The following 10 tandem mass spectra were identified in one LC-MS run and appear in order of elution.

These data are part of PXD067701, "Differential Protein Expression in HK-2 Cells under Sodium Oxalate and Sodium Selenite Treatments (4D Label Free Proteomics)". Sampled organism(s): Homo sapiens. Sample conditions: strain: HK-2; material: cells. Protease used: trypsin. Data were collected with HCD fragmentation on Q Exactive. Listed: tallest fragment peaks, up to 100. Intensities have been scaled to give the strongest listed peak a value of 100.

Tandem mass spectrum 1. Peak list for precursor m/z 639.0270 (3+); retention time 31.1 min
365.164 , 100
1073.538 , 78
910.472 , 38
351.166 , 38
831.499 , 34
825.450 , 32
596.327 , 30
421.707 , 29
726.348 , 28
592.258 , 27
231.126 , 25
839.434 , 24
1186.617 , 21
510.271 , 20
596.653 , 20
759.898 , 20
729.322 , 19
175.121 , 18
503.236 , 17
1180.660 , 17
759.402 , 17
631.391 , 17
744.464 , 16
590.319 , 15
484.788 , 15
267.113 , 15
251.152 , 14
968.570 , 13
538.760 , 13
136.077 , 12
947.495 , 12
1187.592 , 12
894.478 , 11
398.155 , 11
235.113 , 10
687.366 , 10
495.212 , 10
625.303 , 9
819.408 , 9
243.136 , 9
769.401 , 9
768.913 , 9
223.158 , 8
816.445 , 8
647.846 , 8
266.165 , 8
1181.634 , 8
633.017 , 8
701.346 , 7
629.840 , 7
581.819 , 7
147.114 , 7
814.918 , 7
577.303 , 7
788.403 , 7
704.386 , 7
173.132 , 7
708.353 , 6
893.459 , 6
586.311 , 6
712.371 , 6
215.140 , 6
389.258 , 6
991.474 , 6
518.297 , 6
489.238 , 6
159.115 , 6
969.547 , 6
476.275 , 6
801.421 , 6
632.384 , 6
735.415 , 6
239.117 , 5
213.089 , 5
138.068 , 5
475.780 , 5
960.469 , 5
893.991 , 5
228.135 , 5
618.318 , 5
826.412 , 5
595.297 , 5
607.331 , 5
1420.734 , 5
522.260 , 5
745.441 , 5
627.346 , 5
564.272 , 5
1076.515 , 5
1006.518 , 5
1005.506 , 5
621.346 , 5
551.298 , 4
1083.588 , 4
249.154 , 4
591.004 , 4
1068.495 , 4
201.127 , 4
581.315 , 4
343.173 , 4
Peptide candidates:
1. KHLEINPDHSIIETLR (almost certain)
Source protein: Heat shock protein HSP 90-alpha (HSP90AA1, P07900); Location: 632-647; Taxon: Homo sapiens
Interpreted peaks:
* 175.12 = y1
* 389.26 = y3
* 518.30 = y4
* 631.39 = y5
* 744.46 = y6
* 831.50 = y7
* 968.57 = y8
* 484.79 = y8++
* 1083.59 = y9
* 1180.66 = y10
* 647.85 = y11++
* 704.39 = y12++
* 768.91 = y13++
* 825.45 = y14++
* 893.99 = y15++
* 596.33 = y15+++
* 266.17 = b2
* 735.42 = b6
* 947.50 = b8
* 586.31 = b10++
* 475.78 = y8-H2O++
* 476.28 = y8-NH3++
* 581.82 = y10-H2O++
* 759.90 = y13-H2O++
* 816.45 = y14-H2O++
* 577.30 = b10-H2O++
* 633.02 = precursor-H2O+++
Apparently also in the isolation window: HEMPPHIYAITDTAYR (3+, m/z 638.99): b2 267.11, b3 398.16, y4 510.27, b5 592.26, y5 625.30, y6 726.35, b6 729.32, y7 839.43, y8 910.47, y9 1073.54, y10 1186.62, y12 1420.73

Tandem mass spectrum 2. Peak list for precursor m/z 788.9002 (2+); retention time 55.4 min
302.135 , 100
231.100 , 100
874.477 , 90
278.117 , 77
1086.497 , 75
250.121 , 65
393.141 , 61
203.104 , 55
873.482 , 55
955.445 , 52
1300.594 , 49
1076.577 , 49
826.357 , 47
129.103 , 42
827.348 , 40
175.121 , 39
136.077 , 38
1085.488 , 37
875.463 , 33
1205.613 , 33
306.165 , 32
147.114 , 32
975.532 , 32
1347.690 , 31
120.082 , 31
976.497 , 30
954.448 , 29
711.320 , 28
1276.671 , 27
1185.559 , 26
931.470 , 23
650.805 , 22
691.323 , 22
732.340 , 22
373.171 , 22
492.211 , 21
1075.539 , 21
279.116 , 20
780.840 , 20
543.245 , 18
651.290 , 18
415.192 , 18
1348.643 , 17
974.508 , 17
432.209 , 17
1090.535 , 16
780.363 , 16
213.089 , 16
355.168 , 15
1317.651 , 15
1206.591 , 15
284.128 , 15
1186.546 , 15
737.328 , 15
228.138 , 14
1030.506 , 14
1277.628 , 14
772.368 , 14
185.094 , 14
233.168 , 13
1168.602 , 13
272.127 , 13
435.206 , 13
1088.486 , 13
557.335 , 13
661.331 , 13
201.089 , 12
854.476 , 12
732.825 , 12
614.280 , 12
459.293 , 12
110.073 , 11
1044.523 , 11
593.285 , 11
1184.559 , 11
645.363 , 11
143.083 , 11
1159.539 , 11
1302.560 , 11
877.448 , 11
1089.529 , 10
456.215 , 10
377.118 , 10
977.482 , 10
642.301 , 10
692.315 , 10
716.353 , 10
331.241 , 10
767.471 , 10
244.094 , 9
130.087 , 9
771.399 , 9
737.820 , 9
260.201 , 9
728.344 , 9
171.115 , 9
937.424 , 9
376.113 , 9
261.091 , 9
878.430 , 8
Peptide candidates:
1. TEAAETTPMWQALK (almost certain)
Source protein: Adenosine 3'-phospho 5'-phosphosulfate transporter 1 (SLC35B2, Q8TB61); Location: 98-111; Taxon: Homo sapiens
Interpreted peaks:
* 147.11 = y1
* 260.20 = y2
* 459.29 = y4
* 645.36 = y5
* 873.48 = y7
* 974.51 = y8
* 231.10 = b2
* 302.14 = b3
* 373.17 = b4
* 129.10 = y1-H2O
* 130.09 = y1-NH3
* 213.09 = b2-H2O
* 284.13 = b3-H2O
* 355.17 = b4-H2O
* 203.10 = a2
* 780.36 = precursor-NH3++
* 614.28 = internal PMWQA

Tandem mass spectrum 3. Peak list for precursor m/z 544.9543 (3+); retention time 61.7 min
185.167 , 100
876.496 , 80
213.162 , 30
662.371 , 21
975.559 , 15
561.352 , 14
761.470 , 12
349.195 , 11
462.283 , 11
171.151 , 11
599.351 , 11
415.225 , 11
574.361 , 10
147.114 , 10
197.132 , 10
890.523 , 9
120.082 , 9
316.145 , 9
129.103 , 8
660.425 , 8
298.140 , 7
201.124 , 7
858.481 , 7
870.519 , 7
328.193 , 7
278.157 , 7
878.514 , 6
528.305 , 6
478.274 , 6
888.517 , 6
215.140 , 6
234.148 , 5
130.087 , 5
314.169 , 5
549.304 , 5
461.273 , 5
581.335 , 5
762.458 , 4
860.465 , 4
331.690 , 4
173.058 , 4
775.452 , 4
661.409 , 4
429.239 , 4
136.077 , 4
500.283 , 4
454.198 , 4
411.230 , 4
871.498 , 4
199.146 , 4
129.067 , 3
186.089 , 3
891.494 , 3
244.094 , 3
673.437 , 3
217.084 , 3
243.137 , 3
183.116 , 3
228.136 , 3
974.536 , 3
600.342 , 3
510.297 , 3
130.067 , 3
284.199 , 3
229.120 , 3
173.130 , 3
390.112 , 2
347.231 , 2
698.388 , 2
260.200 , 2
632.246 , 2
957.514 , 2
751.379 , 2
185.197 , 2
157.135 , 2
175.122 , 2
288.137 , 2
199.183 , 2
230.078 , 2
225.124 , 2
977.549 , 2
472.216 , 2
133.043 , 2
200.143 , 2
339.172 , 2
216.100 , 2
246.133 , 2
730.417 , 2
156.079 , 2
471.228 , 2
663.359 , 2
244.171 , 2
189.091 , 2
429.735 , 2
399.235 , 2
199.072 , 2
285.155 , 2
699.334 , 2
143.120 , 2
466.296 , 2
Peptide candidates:
1. EINDC(cam)IGGTVLNISK (highly likely)
Source protein: Ribosomal L1 domain-containing protein 1 (RSL1D1, O76021); Location: 193-207; Taxon: Homo sapiens
Interpreted peaks:
* 147.11 = y1
* 234.15 = y2
* 347.23 = y3
* 461.27 = y4
* 574.36 = y5
* 673.44 = y6
* 888.52 = y9
* 581.34 = y11++
* 243.14 = b2
* 472.22 = b4
* 632.25 = b5
* 129.10 = y1-H2O
* 130.09 = y1-NH3
* 870.52 = y9-H2O
* 871.50 = y9-NH3
* 225.12 = b2-H2O
* 339.17 = b3-H2O
* 454.20 = b4-H2O
* 215.14 = a2
* 133.04 = imm. C(cam)

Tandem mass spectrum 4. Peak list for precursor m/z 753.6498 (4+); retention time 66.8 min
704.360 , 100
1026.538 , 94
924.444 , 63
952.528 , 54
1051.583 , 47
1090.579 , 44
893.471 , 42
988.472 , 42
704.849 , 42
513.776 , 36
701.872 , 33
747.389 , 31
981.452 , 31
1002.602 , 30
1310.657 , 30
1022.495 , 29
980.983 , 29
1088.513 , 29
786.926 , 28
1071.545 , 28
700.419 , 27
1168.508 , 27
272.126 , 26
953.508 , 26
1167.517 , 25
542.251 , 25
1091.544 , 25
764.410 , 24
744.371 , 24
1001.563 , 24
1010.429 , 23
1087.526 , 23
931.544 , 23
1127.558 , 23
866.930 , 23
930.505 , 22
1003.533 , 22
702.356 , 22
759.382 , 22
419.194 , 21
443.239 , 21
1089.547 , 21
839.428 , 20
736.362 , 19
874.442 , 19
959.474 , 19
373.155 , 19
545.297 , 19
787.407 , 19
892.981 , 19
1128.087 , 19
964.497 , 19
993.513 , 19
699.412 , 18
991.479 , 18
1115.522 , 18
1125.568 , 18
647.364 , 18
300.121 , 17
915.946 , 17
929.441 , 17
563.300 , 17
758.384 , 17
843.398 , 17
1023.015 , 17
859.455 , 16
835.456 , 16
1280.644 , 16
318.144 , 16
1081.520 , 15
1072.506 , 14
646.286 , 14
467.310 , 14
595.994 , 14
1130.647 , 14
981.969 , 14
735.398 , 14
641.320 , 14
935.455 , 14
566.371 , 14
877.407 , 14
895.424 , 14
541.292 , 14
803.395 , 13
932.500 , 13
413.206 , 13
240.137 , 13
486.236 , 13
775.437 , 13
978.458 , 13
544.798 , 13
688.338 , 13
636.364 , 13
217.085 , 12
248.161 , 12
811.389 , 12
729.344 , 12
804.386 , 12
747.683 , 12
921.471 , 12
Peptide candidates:
1. GEWIKPGAIVIDC(cam)GINYVPDDKKPNGR (highly likely)
Source protein: C-1-tetrahydrofolate synthase, cytoplasmic (MTHFD1, P11586); Location: 224-250; Taxon: Homo sapiens
Interpreted peaks:
* 443.24 = y4
* 1026.54 = y9
* 513.78 = y9++
* 563.30 = y10++
* 758.38 = y13++
* 866.93 = y15++
* 924.44 = y16++
* 980.98 = y17++
* 373.16 = b3
* 486.24 = b4
* 839.43 = b8
* 952.53 = b9
* 1051.58 = b10
* 993.51 = b18++
* 935.46 = b17-NH3++

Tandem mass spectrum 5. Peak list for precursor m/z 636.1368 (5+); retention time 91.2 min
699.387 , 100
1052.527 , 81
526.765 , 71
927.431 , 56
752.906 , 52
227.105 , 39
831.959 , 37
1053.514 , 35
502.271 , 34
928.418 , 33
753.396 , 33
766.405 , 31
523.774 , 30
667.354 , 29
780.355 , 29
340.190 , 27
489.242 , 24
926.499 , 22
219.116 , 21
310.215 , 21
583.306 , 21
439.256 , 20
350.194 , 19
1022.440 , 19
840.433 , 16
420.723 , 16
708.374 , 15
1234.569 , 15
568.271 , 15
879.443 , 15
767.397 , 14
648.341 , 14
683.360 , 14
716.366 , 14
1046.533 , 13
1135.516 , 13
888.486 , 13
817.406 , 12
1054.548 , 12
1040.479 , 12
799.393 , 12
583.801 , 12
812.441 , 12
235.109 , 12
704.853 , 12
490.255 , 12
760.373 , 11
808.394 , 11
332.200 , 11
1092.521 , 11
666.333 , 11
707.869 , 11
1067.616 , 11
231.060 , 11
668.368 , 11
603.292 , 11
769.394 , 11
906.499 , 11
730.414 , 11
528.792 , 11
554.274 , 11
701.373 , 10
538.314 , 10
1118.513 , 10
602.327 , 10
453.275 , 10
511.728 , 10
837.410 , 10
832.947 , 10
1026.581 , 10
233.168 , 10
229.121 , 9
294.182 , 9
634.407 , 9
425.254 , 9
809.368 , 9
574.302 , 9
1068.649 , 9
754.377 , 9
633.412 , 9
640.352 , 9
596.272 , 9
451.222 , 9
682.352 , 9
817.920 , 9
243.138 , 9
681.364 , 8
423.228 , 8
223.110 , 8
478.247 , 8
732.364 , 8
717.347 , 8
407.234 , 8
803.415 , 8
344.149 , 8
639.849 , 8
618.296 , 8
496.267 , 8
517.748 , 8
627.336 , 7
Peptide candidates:
1. YASIC(cam)QQNGIVPIVEPEILPDGDHDLKR (highly likely)
Interpreted peaks:
* 840.43 = y7
* 420.72 = y7++
* 1052.53 = y9
* 526.77 = y9++
* 583.31 = y10++
* 639.85 = y11++
* 752.91 = y13++
* 502.27 = y13+++
* 817.41 = y14++
* 648.34 = y17+++
* 681.36 = y18+++
* 235.11 = b2
* 1022.44 = b9
* 1135.52 = b10
* 1234.57 = b11
* 517.75 = y9-H2O++
* 574.30 = y10-H2O++
* 808.39 = y14-H2O++
* 1118.51 = b10-NH3
* 310.22 = internal IVP
* 340.19 = internal PEI
* 439.26 = internal PIVE
* 453.28 = internal PEIL
* 640.35 = y11++ iso1
Apparently also in the isolation window: AFLASPEYVNLPINGNGK (3+, m/z 635.35): b2 219.12, b3 332.20, y5 489.24, y6 602.33, y7 699.39, b7 716.37

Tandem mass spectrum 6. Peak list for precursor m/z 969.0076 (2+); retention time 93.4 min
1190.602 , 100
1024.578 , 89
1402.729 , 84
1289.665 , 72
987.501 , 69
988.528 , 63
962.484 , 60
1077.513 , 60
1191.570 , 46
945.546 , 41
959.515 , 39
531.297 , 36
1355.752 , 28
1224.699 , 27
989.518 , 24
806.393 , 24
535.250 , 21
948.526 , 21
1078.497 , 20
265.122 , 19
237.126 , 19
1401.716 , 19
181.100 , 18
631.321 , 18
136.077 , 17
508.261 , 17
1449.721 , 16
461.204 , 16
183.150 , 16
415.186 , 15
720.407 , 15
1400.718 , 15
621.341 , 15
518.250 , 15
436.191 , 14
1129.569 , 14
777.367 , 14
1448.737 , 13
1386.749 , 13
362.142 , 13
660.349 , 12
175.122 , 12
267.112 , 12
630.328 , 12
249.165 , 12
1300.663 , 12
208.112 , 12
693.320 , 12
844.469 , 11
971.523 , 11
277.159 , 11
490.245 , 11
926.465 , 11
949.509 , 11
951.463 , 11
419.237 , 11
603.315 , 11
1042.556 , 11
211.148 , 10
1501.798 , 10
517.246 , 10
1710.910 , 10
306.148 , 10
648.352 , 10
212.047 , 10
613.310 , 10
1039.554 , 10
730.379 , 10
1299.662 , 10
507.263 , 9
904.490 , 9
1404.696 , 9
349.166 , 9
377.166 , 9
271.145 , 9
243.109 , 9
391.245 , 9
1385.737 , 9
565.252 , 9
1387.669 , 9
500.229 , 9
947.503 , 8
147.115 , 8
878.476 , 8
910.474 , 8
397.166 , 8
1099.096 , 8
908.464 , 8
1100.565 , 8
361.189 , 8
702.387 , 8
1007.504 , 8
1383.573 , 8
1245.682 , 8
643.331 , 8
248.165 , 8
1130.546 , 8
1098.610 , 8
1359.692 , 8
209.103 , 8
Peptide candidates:
1. TYGNVLVLDGVIQC(cam)TER (almost certain)
Source protein: Spermidine synthase (SRM, P19623); Location: 58-74; Taxon: Homo sapiens
Interpreted peaks:
* 175.12 = y1
* 565.25 = y4
* 806.39 = y6
* 962.48 = y8
* 1077.51 = y9
* 1190.60 = y10
* 1289.67 = y11
* 265.12 = b2
* 436.19 = b4
* 535.25 = b5
* 648.35 = b6
* 1385.74 = y12-NH3
* 517.25 = b5-H2O
* 630.33 = b6-H2O
* 631.32 = b6-NH3
* 730.38 = b7-NH3
* 1355.75 = b13-NH3
* 237.13 = a2
* 507.26 = a5
* 271.15 = internal GNV
* 136.08 = imm. Y
* 1386.75 = y12-NH3 iso1

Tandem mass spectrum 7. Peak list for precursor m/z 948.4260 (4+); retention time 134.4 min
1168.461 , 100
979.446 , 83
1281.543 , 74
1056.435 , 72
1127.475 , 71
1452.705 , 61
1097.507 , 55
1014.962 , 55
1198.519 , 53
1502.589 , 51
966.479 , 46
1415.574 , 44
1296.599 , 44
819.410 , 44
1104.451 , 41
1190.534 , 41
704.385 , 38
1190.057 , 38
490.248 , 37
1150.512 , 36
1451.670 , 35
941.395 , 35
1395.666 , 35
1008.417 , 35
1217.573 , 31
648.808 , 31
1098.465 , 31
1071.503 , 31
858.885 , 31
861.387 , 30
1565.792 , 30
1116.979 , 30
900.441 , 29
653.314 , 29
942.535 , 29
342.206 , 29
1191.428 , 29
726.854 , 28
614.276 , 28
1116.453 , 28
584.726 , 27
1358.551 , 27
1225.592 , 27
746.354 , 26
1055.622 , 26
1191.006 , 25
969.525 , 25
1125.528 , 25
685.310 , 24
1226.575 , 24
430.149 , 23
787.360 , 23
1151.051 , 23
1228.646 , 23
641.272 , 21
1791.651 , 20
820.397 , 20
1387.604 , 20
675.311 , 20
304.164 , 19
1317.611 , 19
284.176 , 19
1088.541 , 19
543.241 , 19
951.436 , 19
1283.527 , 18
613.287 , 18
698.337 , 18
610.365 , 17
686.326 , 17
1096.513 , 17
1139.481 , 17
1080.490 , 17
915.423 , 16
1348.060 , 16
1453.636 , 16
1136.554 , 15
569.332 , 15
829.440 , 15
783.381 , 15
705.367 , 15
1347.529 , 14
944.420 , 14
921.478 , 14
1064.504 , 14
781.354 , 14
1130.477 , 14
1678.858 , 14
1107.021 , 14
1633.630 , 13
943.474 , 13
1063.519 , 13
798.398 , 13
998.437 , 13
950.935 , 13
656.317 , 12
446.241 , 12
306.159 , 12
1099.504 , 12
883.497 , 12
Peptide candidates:
1. SVHGFQMLYADC(cam)YMNREEFWEMFDGSLYHK (highly likely)
Source protein: Delta(24)-sterol reductase (DHCR24, Q15392); Location: 463-492; Taxon: Homo sapiens
Interpreted peaks:
* 284.18 = y2
* 704.39 = y6
* 819.41 = y7
* 966.48 = y8
* 1097.51 = y9
* 1226.58 = y10
* 656.32 = b6
* 787.36 = b7
* 900.44 = b8
* 1063.52 = b9
* 1116.45 = b18++
* 1080.49 = y9-NH3
* 306.16 = b3-H2O

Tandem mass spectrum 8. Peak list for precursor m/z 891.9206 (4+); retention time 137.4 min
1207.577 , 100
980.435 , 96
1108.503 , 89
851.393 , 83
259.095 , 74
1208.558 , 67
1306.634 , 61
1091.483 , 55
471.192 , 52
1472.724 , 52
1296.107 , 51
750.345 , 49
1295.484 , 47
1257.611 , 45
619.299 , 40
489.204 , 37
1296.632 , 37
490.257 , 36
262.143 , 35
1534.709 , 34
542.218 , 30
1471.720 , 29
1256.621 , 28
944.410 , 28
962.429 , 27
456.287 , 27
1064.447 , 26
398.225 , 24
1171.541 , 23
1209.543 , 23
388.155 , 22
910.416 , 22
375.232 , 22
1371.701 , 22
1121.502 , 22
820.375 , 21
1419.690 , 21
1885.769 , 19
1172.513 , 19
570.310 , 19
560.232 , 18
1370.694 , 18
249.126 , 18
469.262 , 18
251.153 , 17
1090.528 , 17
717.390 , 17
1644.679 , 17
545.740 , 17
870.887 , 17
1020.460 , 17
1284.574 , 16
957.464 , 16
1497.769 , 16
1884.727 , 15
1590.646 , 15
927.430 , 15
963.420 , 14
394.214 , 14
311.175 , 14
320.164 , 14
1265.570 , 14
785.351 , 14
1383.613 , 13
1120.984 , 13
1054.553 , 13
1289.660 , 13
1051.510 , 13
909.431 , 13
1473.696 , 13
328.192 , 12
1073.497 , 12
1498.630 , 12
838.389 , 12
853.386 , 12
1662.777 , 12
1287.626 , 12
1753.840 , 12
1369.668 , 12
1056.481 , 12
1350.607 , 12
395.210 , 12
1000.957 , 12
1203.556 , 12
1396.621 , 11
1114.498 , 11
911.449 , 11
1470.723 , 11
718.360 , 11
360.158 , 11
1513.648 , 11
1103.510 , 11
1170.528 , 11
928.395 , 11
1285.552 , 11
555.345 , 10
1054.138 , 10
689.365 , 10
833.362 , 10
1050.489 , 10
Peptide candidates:
1. EEFTAFLHPEEYDYMKDIVVQETMEDIDK (highly likely)
Source protein: Calumenin (CALU, O43852); Location: 174-202; Taxon: Homo sapiens
Interpreted peaks:
* 262.14 = y2
* 375.23 = y3
* 490.26 = y4
* 619.30 = y5
* 750.35 = y6
* 851.39 = y7
* 980.44 = y8
* 1108.50 = y9
* 1207.58 = y10
* 1306.63 = y11
* 259.10 = b2
* 1473.70 = b24++
* 962.43 = y8-H2O
* 963.42 = y8-NH3
* 1091.48 = y9-NH3
* 545.74 = y9-H2O++
* 388.16 = b3-H2O
* 489.20 = b4-H2O
* 560.23 = b5-H2O
* 957.46 = b8-H2O
* 1121.50 = b18-NH3++
* 1170.53 = b19-H2O++
* 320.16 = internal FTA
* 328.19 = internal DIV
* 398.23 = internal FLH
* 456.29 = internal KDIV
* 469.26 = internal AFLH

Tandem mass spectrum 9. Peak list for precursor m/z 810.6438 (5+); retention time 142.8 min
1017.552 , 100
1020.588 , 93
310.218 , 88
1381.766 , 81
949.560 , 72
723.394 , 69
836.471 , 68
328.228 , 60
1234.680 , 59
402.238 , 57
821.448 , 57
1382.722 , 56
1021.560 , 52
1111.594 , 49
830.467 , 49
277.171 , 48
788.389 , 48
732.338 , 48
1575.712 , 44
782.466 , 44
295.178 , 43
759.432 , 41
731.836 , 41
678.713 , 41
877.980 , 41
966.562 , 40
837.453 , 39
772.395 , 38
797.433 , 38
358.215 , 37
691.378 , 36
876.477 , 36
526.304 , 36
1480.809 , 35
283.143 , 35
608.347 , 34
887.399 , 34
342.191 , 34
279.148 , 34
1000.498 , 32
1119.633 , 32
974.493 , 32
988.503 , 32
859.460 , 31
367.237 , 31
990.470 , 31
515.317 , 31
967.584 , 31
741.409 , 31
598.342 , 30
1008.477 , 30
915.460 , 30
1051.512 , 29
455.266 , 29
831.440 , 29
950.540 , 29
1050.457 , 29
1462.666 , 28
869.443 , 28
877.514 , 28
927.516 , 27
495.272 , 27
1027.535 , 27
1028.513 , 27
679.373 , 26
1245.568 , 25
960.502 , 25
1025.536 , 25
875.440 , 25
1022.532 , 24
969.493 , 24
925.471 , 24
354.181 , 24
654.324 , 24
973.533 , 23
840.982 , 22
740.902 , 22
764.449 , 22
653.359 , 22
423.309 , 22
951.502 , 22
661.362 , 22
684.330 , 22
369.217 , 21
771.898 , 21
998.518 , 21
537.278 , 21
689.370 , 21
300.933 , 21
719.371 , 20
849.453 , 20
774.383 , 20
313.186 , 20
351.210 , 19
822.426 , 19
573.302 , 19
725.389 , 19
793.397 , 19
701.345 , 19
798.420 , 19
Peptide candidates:
1. IITIPPFLAYGEDGDGKDIPGQASLVFDVALLDLHNPK (highly likely)
Source protein: Peptidyl-prolyl cis-trans isomerase FKBP9 (FKBP9, O95302); Location: 220-257; Taxon: Homo sapiens
Interpreted peaks:
* 358.22 = y3
* 495.27 = y4
* 608.35 = y5
* 836.47 = y7
* 949.56 = y8
* 1020.59 = y9
* 1119.63 = y10
* 1234.68 = y11
* 1381.77 = y12
* 691.38 = y12++
* 1480.81 = y13
* 740.90 = y13++
* 840.98 = y15++
* 876.48 = y16++
* 1017.55 = y19++
* 678.71 = y19+++
* 797.43 = y22+++
* 1028.51 = y29+++
* 328.23 = b3
* 782.47 = b7
* 960.50 = y18-NH3++
* 310.22 = b3-H2O
* 455.27 = internal IPPF
* 526.30 = internal PPFLA
* 689.37 = internal PPFLAY
* 741.41 = y13++ iso1

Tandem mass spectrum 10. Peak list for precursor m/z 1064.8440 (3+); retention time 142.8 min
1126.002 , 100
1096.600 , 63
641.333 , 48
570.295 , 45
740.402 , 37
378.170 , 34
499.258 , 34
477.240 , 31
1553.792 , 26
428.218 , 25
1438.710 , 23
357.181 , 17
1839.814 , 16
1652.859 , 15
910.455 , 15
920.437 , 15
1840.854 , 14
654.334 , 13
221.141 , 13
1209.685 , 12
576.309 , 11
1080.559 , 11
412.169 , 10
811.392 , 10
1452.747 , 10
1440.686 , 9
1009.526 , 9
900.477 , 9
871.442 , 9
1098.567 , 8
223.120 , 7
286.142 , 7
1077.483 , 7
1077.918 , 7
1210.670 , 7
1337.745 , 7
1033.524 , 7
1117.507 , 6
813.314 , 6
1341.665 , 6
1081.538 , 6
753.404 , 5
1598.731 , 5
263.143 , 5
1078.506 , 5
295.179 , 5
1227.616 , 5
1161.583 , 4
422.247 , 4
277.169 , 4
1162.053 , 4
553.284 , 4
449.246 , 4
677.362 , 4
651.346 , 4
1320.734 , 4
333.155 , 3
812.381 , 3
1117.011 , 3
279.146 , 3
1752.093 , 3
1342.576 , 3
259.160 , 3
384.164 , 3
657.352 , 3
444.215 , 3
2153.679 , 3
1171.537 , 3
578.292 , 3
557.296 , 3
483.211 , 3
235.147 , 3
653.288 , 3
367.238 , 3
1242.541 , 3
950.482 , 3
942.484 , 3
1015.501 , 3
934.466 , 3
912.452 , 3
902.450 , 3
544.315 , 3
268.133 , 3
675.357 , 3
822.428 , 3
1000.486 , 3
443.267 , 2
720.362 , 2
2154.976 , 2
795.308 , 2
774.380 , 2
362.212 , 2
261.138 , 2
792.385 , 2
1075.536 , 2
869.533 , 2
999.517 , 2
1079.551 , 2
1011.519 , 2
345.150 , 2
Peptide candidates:
1. (ac)-ATAAAAAAVMAPPGC(cam)PGSC(cam)PNFAVVC(cam)SFLER (almost certain)
Source protein: Remodeling and spacing factor 1 (RSF1, Q96T23); Location: 2-32; Taxon: Homo sapiens
Interpreted peaks:
* 651.35 = y5
* 811.39 = y6
* 910.46 = y7
* 1009.53 = y8
* 1080.56 = y9
* 1227.62 = y10
* 1341.67 = y11
* 1438.71 = y12
* 1598.73 = y13
* 920.44 = y16++
* 1077.48 = y19++
* 1126.00 = y20++
* 286.14 = b3
* 357.18 = b4
* 428.22 = b5
* 499.26 = b6
* 570.30 = b7
* 641.33 = b8
* 740.40 = b9
* 871.44 = b10
* 942.48 = b11
* 1117.01 = y20-H2O++
* 1117.51 = y20-NH3++
* 268.13 = b3-H2O
* 412.17 = internal PPGC(cam)
Apparently also in the isolation window: DVYVVTDQIPVFVTMFQK (2+, m/z 1065.07): b3 378.17, y3 422.25, b4 477.24, y4 553.28, b5 576.31, y5 654.33, y6 753.40, b7 792.39, y7 900.48, b9 1033.52, y9 1096.60, y10 1209.69, y11 1337.75